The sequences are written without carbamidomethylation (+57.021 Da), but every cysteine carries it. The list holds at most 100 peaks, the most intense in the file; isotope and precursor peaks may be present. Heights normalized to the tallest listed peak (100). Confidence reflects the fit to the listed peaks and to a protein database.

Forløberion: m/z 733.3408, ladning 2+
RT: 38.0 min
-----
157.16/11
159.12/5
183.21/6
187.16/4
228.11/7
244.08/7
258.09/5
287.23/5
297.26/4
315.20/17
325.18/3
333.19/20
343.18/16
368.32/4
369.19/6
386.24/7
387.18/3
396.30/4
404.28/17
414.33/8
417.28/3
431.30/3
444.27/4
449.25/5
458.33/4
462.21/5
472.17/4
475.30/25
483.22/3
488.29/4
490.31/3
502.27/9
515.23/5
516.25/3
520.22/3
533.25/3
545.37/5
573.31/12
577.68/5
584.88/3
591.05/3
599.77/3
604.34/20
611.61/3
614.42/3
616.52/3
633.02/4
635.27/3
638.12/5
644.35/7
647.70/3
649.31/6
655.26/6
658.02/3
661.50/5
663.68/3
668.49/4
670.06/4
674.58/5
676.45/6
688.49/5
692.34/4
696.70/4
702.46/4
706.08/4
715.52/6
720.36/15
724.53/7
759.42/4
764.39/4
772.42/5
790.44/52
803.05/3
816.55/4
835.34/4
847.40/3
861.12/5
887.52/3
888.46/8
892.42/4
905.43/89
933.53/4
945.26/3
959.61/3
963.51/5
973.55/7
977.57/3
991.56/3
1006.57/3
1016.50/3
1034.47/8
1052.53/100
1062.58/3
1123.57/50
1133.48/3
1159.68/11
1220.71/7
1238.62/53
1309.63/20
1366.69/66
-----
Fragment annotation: y(2) +WK at 333.19, y(3) +A at 404.28, y(4) +A at 475.30, y(5) +E at 604.34, y(6) +W at 790.44, y(7) +D at 905.43, y(8) +F at 1052.53, y(9) +A at 1123.57, y(10) +D at 1238.62, y(11) +A at 1309.63, y(12) +G at 1366.69, b(2) +VG at 157.16, b(3) +A at 228.11, b(4) +D at 343.18, b(5) +A at 414.33, b(7) +FD at 676.45, b(9) +WE at 991.56, b(10) +A at 1062.58, b(11) +A at 1133.48, y(4)-NH3 at 458.33, y(6)-H2O at 772.42, y(7)-H2O at 887.52, y(7)-NH3 at 888.46, b(4)-H2O at 325.18, b(5)-H2O at 396.30, b(9)-H2O at 973.55, a(9) at 963.51, a(4) or y(2)-H2O at 315.20, imm W at 159.12
Proposed peptide: VGADAFDWEAAWK, probability 99%
Chemical formula: C69H92N16O20
Calculated monoisotopic mass: 1464.6674 Da
Error: -0.2 ppm
Matched intensity: 65%
Residues the ladder does not order: W12-K13

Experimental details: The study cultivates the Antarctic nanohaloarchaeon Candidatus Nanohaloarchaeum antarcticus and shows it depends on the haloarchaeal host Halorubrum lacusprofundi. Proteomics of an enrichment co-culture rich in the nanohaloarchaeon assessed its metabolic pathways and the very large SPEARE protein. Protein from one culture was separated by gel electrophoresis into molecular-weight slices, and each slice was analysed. Recorded for this sample: run type: fraction series; organism: Candidatus Nanohaloarchaeum antarcticus with Halorubrum lacusprofundi (enrichment co-culture); material: cells (whole cell protein extract); extract: SDS-PAGE gel slice, in-gel trypsin digest; fraction: gel slice 95-175 kDa. enzyme=trypsin. The peptides were measured on Orbitrap Fusion Lumos. MS2 resolution: low (0.5 m/z tolerance).